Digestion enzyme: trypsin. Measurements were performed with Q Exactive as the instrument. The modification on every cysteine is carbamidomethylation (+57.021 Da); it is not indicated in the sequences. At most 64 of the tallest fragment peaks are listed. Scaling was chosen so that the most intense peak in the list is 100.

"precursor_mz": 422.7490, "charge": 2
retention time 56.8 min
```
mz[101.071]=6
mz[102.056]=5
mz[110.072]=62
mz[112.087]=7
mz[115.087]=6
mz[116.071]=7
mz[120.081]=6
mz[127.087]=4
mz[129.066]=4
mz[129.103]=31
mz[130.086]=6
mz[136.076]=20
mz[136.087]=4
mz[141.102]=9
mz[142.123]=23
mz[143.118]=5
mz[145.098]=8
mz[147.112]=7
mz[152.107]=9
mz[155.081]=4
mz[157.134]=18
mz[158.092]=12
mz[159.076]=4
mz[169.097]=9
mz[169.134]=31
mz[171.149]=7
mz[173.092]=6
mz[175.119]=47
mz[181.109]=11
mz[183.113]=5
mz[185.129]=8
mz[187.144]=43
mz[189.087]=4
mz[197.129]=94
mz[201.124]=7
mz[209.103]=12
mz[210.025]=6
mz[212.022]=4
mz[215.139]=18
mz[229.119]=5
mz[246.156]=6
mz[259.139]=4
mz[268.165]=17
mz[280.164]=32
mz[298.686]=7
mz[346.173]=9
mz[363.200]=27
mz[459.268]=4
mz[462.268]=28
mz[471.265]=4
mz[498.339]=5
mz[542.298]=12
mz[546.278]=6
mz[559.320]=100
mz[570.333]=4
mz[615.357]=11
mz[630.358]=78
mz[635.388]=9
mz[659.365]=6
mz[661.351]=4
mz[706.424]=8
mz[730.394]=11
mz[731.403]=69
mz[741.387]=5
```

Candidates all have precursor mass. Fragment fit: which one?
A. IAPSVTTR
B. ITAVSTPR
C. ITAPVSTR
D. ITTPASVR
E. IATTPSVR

Answer: C
Matches (b and y ions) = 3 for A, 6 for B, 8 for C, 4 for D and 5 for E.

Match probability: 0.99
Ion assignments: 112.087 Imm-R-NH3 | 141.102 int(AP-CO) | 145.098 int(TA-CO) | 155.081 int(TA-H2O) | 158.092 y(1)-NH3 | 169.097 int(AP) | 173.092 int(TA) | 175.119 y(1) | 187.144 a(2) | 189.087 int(ST) | 197.129 b(2)-H2O | 215.139 b(2) | 259.139 y(2)-NH3 | 268.165 b(3)-H2O | 280.164 y(5) 2+ | 346.173 y(3)-NH3 | 363.200 y(3) | 462.268 y(4) | 542.298 y(5)-NH3 | 559.320 y(5) | 630.358 y(6) | 731.403 y(7)